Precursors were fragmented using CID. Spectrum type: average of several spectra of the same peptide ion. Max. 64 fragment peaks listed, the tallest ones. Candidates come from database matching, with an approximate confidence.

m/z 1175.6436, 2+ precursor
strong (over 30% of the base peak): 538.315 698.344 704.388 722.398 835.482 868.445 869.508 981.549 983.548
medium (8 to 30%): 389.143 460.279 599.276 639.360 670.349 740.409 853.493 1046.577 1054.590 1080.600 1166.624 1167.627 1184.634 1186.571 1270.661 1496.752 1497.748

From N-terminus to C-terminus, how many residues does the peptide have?
22 amino acid residues.

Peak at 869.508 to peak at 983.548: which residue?
For a gap of 114.040, the match is asparagine (N), with residue mass 114.043.

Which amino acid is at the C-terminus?
The residue is arginine (R).

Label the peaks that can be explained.
698.344 is b6+; 869.508 is y8+; 983.548 is y9+; 868.445 is b8+; 1080.600 is b10+; 1270.661 is y12+; 599.276 is b5+; 1054.590 is y10+; 389.143 is b3+; 460.279 is y4+; 1167.627 is b11+; 1166.624 is precursor-H2O++; 670.349 is a6+

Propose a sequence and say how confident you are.
1) C(cam)VEPLVGLLVSEANPAQLSVVR (99%)

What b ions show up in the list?
b3, b5, b6, b8, b10 and b11.

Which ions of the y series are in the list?
y4, y8, y9, y10 and y12.

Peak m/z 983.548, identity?
m/z 983.548 corresponds to y9+, i.e. the last 9 residues (NPAQLSVVR), charge 1+.